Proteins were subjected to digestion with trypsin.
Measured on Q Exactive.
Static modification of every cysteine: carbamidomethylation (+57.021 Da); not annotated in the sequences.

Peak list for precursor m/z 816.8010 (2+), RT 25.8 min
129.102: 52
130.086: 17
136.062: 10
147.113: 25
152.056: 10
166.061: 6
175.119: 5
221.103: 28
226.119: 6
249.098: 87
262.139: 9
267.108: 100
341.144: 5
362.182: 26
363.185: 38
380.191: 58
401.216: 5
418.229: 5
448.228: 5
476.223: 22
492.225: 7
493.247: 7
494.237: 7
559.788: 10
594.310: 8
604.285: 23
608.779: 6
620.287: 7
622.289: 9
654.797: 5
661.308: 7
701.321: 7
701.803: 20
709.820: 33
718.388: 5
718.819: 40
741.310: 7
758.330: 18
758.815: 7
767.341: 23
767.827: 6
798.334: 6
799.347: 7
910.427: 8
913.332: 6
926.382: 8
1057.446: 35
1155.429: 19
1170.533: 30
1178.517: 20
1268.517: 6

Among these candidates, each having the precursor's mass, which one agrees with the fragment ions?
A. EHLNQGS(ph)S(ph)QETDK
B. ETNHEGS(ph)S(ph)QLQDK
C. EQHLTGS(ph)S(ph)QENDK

A, i.e. EHLNQGS(ph)S(ph)QETDK. The b and y ions that match come to 9 for A, 3 for B and 2 for C.

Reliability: near certain, 99%
Peak annotations:
- y1-18, 129.102
- y1-17, 130.086
- y1, 147.113
- b2-18, 249.098
- y2, 262.139
- b2, 267.108
- b3-18, 362.182
- y3, 363.185
- b3, 380.191
- b4-18, 476.223
- y4, 492.225
- internal HLNQ, 493.247
- b4, 494.237
- b5-18, 604.285
- y5, 620.287
- b5, 622.289
- b6-18, 661.308
- y8-98, 913.332
- y10-98, 1155.429
- y11-98, 1268.517